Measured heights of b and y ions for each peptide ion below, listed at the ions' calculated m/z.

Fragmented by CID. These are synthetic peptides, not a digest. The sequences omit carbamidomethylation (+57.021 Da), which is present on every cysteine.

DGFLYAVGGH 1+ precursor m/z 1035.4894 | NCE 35
920.462=1.00 = y9; 667.309=0.54 = b6;
603.289=0.43 = y6; 766.377=0.41 = b7;
880.420=0.41 = b9; 440.225=0.39 = y5;
369.188=0.33 = y4; 716.373=0.21 = y7;
863.441=0.17 = y8; 823.398=0.17 = b8;
596.271=0.10 = b5; 433.208=0.05 = b4;
320.124=0.04 = b3

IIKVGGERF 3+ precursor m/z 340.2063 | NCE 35
453.264=1.00 = y8^2; 396.722=0.78 = y7^2;
664.341=0.06 = y6; 227.175=0.05 = b2;
565.273=0.02 = y5; 332.674=0.01 = y6^2;
322.187=0.01 = y2; 256.184=0.01 = b5^2;
508.251=0.01 = y4; 283.140=0.01 = y5^2;
427.266=0.01 = b8^2; 254.629=0.01 = y4^2;
451.230=0.01 = y3; 166.086=0.01 = y1;
511.360=0.01 = b5; 284.694=0.01 = b6^2;
349.216=0.01 = b7^2; 355.270=0.01 = b3;
226.119=0.01 = y3^2; 568.382=0.01 = b6;
792.436=0.01 = y7; 697.424=0.01 = b7

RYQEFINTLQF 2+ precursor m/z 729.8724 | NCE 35
1165.600=1.00 = b9; 837.425=0.82 = b6;
647.333=0.75 = b10^2; 583.304=0.60 = b9^2;
526.762=0.42 = b8^2; 294.145=0.35 = y2;
622.320=0.35 = y5; 1052.516=0.31 = b8;
951.468=0.26 = b7; 577.273=0.20 = b4;
508.277=0.09 = y4; 407.229=0.08 = y3;
448.230=0.07 = b3; 1011.515=0.06 = y8;
882.472=0.05 = y7; 724.341=0.04 = b5;
476.238=0.03 = b7^2; 1293.659=0.03 = b10;
320.172=0.03 = b2; 1139.573=0.02 = y9;
419.216=0.01 = b6^2; 735.404=0.01 = y6;
362.674=0.01 = b5^2

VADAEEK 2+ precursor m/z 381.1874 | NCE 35
591.262=1.00 = y5; 171.113=0.26 = b2;
662.299=0.20 = y6; 476.235=0.11 = y4;
286.140=0.10 = b3; 147.113=0.06 = y1;
486.219=0.05 = b5; 615.262=0.05 = b6;
276.155=0.04 = y2; 331.653=0.02 = y6^2

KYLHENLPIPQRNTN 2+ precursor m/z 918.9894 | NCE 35
729.364=1.00 = y6; 1108.615=0.81 = b9;
939.501=0.65 = y8; 898.478=0.45 = b7;
854.942=0.39 = y14^2; 852.963=0.19 = b14^2;
1166.628=0.19 = y10; 1295.670=0.15 = y11;
773.410=0.14 = y13^2; 671.351=0.14 = b5;
785.394=0.13 = b6; 1052.585=0.13 = y9;
542.309=0.11 = b4; 1432.729=0.11 = y12;
716.868=0.08 = y12^2; 842.448=0.07 = y7;
1333.726=0.07 = b11; 745.417=0.06 = b12^2;
802.439=0.06 = b13^2; 504.252=0.06 = y4;
995.531=0.05 = b8; 632.311=0.04 = y5;
1545.813=0.03 = y13; 1205.668=0.02 = b10;
667.367=0.02 = b11^2; 405.250=0.02 = b3;
603.338=0.01 = b10^2; 1708.877=0.01 = y14;
449.743=0.01 = b7^2; 292.166=0.01 = b2;
498.269=0.01 = b8^2; 1489.827=0.01 = b12;
470.254=0.01 = y8^2; 348.151=0.01 = y3

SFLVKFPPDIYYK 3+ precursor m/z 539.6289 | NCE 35
691.890=1.00 = y11^2; 635.348=0.25 = y10^2;
235.108=0.11 = b2; 585.813=0.07 = y9^2;
586.324=0.07 = y4; 448.232=0.07 = y7^2;
798.403=0.05 = y6; 348.192=0.05 = b3;
410.242=0.03 = b7^2; 722.424=0.03 = b6;
473.239=0.02 = y3; 516.282=0.02 = b9^2;
399.705=0.02 = y6^2; 447.260=0.02 = b4;
895.456=0.01 = y7; 351.179=0.01 = y5^2;
1042.524=0.01 = y8; 701.350=0.01 = y5;
458.768=0.01 = b8^2; 765.424=0.01 = y12^2;
575.355=0.01 = b5; 735.887=0.01 = b12^2;
654.355=0.01 = b11^2; 819.476=0.01 = b7;
572.824=0.01 = b10^2; 237.123=0.01 = y3^2;
310.176=0.01 = y2; 1031.556=0.01 = b9;
288.181=0.01 = b5^2; 293.665=0.01 = y4^2;
1144.640=0.01 = b10; 1170.619=0.01 = y9;
916.529=0.01 = b8